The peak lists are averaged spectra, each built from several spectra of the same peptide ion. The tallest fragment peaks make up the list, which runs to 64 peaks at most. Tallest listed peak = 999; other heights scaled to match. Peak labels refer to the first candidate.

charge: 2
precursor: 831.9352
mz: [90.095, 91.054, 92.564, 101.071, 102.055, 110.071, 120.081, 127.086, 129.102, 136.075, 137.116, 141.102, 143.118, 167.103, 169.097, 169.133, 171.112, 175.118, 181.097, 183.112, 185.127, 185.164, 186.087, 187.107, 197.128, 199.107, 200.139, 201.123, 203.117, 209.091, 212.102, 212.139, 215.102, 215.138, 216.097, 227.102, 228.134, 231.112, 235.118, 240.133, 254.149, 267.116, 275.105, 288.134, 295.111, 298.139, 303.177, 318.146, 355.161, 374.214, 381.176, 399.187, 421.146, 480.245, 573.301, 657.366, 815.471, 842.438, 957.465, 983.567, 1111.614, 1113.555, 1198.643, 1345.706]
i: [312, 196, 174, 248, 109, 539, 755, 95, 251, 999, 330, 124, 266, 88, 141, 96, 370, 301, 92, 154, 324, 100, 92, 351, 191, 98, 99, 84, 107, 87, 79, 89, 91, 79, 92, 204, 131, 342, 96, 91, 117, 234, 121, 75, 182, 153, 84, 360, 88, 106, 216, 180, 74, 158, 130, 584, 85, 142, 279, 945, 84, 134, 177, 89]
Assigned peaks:
- 983.567: y10
- 120.081: imm. F
- 171.112: b2
- 318.146: b3
- 175.118: y1
- 143.118: a2
- 101.071: imm. Q
- 1198.643: y12
- 254.149: b3-CH4SO
- 374.214: y4
- 1345.706: y13
- 815.471: y8
- 1111.614: y11
- 303.177: y3
Match: AVM[Oxidation]FSQPASQLLAGAR
How sure: 99%
PTMs: oxidation on M3 | Elemental formula: C72H119N21O22S | Calculated mass: 1661.8559 Da | Explained intensity: 30% | Cleavages seen: 9 of 15 | Protein's organism: Escherichia coli | Order taken from the database: A1-V2, P7-A8, S9-L12, G14-A15

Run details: Species sampled: Escherichia coli. The method of fragmentation was HCD.